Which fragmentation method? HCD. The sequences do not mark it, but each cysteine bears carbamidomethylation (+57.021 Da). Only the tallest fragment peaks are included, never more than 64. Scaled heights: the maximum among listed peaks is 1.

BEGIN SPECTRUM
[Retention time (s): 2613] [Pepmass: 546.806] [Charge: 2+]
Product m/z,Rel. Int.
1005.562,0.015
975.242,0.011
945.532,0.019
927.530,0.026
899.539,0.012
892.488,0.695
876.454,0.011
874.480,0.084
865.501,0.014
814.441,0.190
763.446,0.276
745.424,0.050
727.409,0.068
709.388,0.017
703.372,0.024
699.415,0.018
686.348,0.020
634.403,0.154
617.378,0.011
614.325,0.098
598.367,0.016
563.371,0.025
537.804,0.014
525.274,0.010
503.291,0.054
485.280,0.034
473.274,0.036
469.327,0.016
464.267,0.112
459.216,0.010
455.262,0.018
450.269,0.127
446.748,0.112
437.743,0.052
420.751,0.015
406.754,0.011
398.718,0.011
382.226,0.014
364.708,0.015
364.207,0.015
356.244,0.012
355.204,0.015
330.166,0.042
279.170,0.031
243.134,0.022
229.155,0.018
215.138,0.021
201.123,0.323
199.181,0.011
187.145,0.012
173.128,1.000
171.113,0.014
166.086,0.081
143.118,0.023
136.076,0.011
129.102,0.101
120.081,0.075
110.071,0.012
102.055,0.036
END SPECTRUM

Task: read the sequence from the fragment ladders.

The 2+ precursor ion, m/z 546.806, has neutral mass 1091.597 Da.

Here is the y series, read from the C-terminus and starting from water plus a proton (19.018):
y1 166.086: +147.068 = F
y2 279.170: +113.084 = L/I
y4 563.371: +284.201 = perhaps K + R (order unknown)
y5 634.403: +71.032 = A
y6 763.446: +129.043 = E
y7 892.488: +129.042 = E
Intact peptide (MH+) less the final y ion: 200.12 = perhaps L/I + S, or T + V (order unknown)

Reading the b ions from the N-terminus, with a proton (1.007) as the start:
b2 201.123: +200.116 = perhaps L/I + S, or T + V (order unknown)
b3 330.166: +129.043 = E
b(n) 686.348: +356.182 = an unread stretch
b(n) 814.441: +128.093 = K
b(n) 927.530: +113.089 = L/I
Going from the last b ion to the whole peptide (MH+ minus water): 147.06 = F

The complement of y 563.371 lies 156.11 from b 686.348: R

Combined: <200.116>EEARKLF. These steps give only the mass of each gap. L = Leu or Ile.

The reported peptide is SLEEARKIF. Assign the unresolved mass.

Gap 200.116 -> SL (200.116)
Total: 1091.598 Da calculated, 1091.597 Da from the precursor.

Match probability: 99%
Annotation:
ion	m/z
a2	173.128
y7	892.488
b2	201.123
y6	763.446
b7	814.441
y5	634.403
b8^2	464.267
y7^2	446.748
y7-H2O	874.480
y1	166.086
Imm-F	120.081
y8^2	503.291
y7-H2O^2	437.743
b3	330.166
Imm-E	102.055
internal EARK	485.280
y2	279.170
b8	927.530
y4	563.371
internal LE	243.134
internal LE-CO	215.138
b6	686.348
b8-H2O^2	455.262
internal ARKI	469.327
precursor-H2O^2	537.804
y6^2	382.226
y5-NH3	617.378
b7-H2O^2	398.718